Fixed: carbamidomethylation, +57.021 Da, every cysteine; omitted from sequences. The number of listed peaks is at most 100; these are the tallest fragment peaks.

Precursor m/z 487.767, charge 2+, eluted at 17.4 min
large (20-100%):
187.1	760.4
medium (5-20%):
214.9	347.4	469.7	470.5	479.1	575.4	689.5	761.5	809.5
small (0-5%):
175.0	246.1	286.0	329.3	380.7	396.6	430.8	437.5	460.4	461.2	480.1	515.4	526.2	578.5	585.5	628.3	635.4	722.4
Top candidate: TIANDITAR
Conf.: very high, 99%
Could also be: n/a
Mods: none; Calculated monoisotopic mass: 973.5193 Da; Matched intensity: 83%; Backbone bonds with an ion: 6 of 8; Protein match: Fumarylacetoacetate hydrolase family protein (ACWI_28430, A0A1F2PF67); Position in protein: 171-179; Peptide ends: one end was not made by the enzyme; Stretches of unproven order: T1-I2, A8-R9
What each peak is: 187.1 is a2, 214.9 is b2, 246.1 is y2, 286.0 is b3, 329.3 is y3-18, 347.4 is y3, 380.7 is y7^2, 460.4 is y4, 479.1 is parent-18^2, 575.4 is y5, 628.3 is b6, 689.5 is y6, 760.4 is y7, 761.5 is y7 iso1

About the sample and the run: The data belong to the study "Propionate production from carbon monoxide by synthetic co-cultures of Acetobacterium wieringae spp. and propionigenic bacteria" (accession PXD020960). The study's record names Acetobacterium wieringae and Anaerotignum neopropionicum DSM 3847. Sample details: strain: Acetobacterium wieringae strain JM + Anaerotignum neopropionicum DSM 3847; material: cell pellet; treatment: carbon monoxide with 20 mM acetate; medium: basal medium with 1 mM formate, 0.1 g/L yeast extract, 20 mM acetate, CO/N2/CO2 (50:30:20) headspace; time: day 4; extract: SDS lysate, in-gel trypsin digest; fraction: gel slice 1. Enzymatic digestion was performed using trypsin. Mass spectrometer LTQ Orbitrap, fragmentation CID. Fragments were measured at unit resolution, so match them within 0.5 m/z.